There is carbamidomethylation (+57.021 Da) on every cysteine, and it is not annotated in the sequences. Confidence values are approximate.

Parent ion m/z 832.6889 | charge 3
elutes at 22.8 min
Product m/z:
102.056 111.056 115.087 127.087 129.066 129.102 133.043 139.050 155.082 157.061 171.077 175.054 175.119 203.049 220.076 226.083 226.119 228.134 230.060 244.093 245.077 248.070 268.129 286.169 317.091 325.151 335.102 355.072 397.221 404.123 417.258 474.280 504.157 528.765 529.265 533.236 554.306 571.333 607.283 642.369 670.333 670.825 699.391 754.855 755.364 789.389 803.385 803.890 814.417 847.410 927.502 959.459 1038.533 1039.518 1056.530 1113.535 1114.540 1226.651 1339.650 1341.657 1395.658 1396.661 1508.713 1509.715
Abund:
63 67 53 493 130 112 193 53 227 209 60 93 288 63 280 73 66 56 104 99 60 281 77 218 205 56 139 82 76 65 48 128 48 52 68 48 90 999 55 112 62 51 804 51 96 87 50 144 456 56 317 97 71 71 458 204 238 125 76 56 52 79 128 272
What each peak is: 571.33 (y6), 699.39 (y8), 127.09 (internal-PG-CO), 814.42 (y9), 927.50 (y10), 175.12 (y1), 248.07 (b2), 220.08 (a2), 155.08 (internal-PG), 286.17 (y6^2), 317.09 (b3-H2O), 133.04 (a1), 335.10 (b3), 129.07 (internal-GA), 474.28 (y5), 1226.65 (y13), 642.37 (y7), 230.06 (b2-H2O), 244.09 (internal-DGA), 554.31 (y6-NH3), 397.22 (internal-PGGGK), 1038.53 (y11-H2O), 1039.52 (y11-NH3), 226.12 (internal-GAP), 404.12 (b4-H2O), 102.06 (immonium E), 245.08 (internal-DE), 417.26 (y4)
Assignment: CSSSSGGGSSGDEDGLELDGAPGGGKR (99%)
Modified residues: only the fixed ones; Mass error: -0.7 ppm; Bonds covered: 11 of 26; Protein: Protein RCC2 (RCC2, Q9P258); Protein positions: 42-68; Observed mass: 2495.045 Da; Stretches of unproven order: C1-S2, S4-D14, G15-E17, G24-K26

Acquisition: The biological source of the sample is Homo sapiens. Experimental condition: strain: primary human umbilical vein endothelial cells (HUVEC); material: cells; extract: nuclear protein fraction; treatment: untreated control; method: Q Exactive, data-dependent label-free. Cleavage enzyme: trypsin. The technique used to fragment the peptides was HCD.